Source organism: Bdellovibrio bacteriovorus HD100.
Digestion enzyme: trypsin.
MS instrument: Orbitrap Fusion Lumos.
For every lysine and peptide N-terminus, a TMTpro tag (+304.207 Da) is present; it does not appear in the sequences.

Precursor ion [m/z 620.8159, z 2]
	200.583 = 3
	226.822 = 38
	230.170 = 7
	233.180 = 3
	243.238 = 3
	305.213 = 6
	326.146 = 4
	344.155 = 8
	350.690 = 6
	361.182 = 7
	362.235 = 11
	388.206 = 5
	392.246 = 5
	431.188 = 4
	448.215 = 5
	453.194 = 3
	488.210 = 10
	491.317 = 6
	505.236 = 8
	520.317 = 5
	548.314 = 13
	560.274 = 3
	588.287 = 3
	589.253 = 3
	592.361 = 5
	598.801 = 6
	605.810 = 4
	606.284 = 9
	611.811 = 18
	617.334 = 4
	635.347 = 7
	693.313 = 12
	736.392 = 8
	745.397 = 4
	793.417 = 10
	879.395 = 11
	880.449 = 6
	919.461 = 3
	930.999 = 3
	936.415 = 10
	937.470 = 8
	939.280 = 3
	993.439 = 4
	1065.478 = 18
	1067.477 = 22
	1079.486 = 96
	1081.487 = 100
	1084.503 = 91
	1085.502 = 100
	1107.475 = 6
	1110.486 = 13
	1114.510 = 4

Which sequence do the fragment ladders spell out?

Neutral precursor mass: 1239.617 Da, from m/z 620.8159 at charge 2+.

y series, C-terminal residue first, counted from water plus a proton (19.018):
y 361.182: +342.164 = possibly R + W
y 448.215: +87.033 = S
y 505.236: +57.021 = G
y 606.284: +101.048 = T
y 693.313: +87.029 = S
y 879.395: +186.082 = W
From the last y ion up to MH+: 361.23 = G with the terminal +304.21

We read the b series from the N-terminus, starting from a proton (1.007):
b1 362.235: +361.228 = G with the terminal +304.21
b2 548.314: +186.079 = W
b3 635.347: +87.033 = S
b4 736.392: +101.045 = T
b5 793.417: +57.025 = G
b6 880.449: +87.032 = S
b7 937.470: +57.021 = G
Step from the final b ion to the whole peptide (MH+ - H2O): 285.14 = possibly E + R, or V + W

Reading, N- to C-terminus: GWSTGSG<285.14> (unresolved stretches are given as masses).

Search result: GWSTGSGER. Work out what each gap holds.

285.14 = ER (calculated 285.144)
Its calculated mass is 1239.617 Da, and the precursor gives 1239.617.

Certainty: firm
Assigned peaks:
| m/z | ion |
|---|---|
| 305.213 | cleaved tag |
| 344.155 | y3-NH3 |
| 361.182 | y3 |
| 362.235 | b1 |
| 431.188 | y4-NH3 |
| 448.215 | y4 |
| 488.210 | y5-NH3 |
| 505.236 | y5 |
| 520.317 | a2 |
| 548.314 | b2 |
| 589.253 | y6-NH3 |
| 606.284 | y6 |
| 611.811 | precursor-H2O++ |
| 617.334 | b3-H2O |
| 635.347 | b3 |
| 693.313 | y7 |
| 736.392 | b4 |
| 793.417 | b5 |
| 879.395 | y8 |
| 880.449 | b6 |
| 919.461 | b7-H2O |
| 937.470 | b7 |